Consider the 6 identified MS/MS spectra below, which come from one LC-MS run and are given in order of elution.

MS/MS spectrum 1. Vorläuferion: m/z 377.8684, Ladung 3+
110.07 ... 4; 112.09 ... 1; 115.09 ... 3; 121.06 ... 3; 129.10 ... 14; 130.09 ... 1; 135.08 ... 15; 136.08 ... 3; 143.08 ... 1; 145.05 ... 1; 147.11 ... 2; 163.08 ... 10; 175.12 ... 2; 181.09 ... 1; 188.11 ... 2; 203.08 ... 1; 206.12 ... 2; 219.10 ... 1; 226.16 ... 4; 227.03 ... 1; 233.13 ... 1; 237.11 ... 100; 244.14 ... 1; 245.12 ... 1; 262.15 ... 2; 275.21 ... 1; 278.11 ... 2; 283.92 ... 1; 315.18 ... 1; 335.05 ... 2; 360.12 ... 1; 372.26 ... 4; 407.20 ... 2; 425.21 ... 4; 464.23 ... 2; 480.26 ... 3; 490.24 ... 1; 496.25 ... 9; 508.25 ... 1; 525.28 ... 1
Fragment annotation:
y1 +R 175.12
y2 +S 262.15
y3 +Y 425.21
y4 +A 496.25
b2 +RS 244.14
b3 +Y 407.20
b4 +T 508.25
y2-NH3 245.12
b4-H2O 490.24
a4 480.26
immonium R-NH3 112.09
immonium Y 136.08
Candidate peptides:
* RSYTKAYSR [0.90]

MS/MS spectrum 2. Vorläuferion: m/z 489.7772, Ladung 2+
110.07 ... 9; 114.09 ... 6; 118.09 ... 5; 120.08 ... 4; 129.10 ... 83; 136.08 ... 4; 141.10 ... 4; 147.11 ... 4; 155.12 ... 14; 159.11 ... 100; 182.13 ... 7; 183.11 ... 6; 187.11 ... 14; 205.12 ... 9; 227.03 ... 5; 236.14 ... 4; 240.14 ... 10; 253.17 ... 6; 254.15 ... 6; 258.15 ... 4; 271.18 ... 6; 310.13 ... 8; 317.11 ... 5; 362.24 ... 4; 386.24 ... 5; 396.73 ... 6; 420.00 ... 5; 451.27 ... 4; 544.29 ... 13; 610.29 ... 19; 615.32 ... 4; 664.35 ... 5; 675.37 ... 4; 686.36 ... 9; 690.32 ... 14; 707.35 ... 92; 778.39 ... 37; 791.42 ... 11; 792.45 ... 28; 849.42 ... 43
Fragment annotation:
y1 +V 118.09
y2 +S 205.12
y6 664.35
y7 +K 792.45
y7++ 396.73
b2 +SV 187.11
a2 159.11
KEK internal 386.24
Candidate peptides:
* SVKEKTTSV [0.98]
Another precursor seems to contribute: KAAPGSQRY (2+), giving b3 271.18, y5 610.29, y6 707.35, y7 778.39, y8 849.42

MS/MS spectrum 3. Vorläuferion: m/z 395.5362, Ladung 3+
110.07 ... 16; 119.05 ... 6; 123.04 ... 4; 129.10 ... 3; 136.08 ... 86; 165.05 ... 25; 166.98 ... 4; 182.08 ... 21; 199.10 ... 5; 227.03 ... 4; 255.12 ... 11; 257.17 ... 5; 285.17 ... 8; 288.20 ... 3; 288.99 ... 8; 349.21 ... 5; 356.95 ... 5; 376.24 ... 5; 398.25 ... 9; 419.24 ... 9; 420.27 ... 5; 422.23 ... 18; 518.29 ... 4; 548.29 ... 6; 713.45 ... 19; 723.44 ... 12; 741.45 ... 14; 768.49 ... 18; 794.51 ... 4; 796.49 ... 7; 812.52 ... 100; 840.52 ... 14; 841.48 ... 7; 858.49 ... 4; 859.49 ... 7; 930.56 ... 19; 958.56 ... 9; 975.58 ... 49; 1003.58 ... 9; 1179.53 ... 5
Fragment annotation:
y3 +IRM 419.24
y4 +E 548.29
b2 +RQ 285.17
b3 +H 422.23
a2 257.17
immonium H 110.07
Candidate peptides:
* RQHNTEIRM [0.90]

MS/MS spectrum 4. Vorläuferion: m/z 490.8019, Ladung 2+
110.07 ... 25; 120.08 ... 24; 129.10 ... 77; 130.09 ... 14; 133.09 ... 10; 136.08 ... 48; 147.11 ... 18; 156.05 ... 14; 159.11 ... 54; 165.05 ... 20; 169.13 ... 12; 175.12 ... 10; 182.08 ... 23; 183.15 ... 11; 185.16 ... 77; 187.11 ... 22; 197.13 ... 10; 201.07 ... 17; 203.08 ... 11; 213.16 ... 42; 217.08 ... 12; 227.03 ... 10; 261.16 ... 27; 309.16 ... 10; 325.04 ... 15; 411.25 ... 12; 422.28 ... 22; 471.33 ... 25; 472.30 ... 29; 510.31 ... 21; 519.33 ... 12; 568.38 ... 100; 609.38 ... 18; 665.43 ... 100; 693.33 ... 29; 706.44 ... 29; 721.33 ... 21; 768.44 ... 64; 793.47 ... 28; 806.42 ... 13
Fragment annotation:
y1 +K 147.11
y4 +PVK 471.33
y5 +P 568.38
y6 +P 665.43
y7 +C 768.44
b2 +VL 213.16
y1-H2O 129.10
y1-NH3 130.09
a2 185.16
PPVK internal 422.28
PPPVK internal 519.33
Candidate peptides:
* VLCPPPVKK [0.99]
Another precursor seems to contribute: SVSPVVHVR (2+), giving y1 175.12, b2 187.11, y3 411.25, y4 510.31, y5 609.38, y6 706.44, y7 793.47

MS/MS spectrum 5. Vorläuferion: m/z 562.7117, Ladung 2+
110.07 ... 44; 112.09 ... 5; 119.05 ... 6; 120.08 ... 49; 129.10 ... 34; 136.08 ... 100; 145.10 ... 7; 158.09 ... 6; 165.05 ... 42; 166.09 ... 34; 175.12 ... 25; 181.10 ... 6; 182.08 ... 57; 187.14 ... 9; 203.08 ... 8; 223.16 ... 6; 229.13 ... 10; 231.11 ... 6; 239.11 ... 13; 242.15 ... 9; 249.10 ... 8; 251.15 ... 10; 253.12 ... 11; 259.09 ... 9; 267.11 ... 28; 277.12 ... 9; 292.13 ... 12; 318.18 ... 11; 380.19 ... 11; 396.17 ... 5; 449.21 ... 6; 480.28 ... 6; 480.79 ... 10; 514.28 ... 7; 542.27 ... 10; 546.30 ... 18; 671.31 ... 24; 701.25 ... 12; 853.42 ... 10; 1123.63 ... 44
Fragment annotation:
y1 +F 166.09
b2 +HE 267.11
b6 701.25
y2-H2O 277.12
b2-H2O 249.10
b3-H2O 396.17
a2 239.11
immonium H 110.07
immonium F 120.08
Candidate peptides:
* HEFDGDEEF [0.90]

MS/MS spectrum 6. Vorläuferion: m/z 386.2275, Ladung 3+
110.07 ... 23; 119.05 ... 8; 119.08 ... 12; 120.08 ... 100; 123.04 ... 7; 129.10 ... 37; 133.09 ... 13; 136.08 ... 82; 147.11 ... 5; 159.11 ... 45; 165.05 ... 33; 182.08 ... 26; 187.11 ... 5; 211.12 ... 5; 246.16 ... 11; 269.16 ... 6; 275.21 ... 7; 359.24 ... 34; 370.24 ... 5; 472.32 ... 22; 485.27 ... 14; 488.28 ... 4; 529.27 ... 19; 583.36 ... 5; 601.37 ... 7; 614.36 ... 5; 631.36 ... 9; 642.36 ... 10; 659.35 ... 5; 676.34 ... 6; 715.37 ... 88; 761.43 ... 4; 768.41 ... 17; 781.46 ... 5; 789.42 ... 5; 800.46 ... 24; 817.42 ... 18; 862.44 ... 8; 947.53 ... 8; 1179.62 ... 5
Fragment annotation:
y3 +ARL 359.24
y4 +I 472.32
y5 +E 601.37
b3 +KLQ 370.24
b4 +D 485.27
y5-H2O 583.36
Candidate peptides:
* KLQDAEIARL [0.90]

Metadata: Source organism: Homo sapiens. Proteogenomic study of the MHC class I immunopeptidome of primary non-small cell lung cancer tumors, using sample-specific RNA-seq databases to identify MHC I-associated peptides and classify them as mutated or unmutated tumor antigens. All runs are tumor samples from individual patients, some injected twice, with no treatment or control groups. Recorded for this sample: material: lung tumor tissue; clinical group: non-small cell lung carcinoma; extract: MHC class I immunoprecipitation (W6/32), eluted peptides. A protease was not used on the sample before the peptides were measured. Spectra were acquired on orbitrap.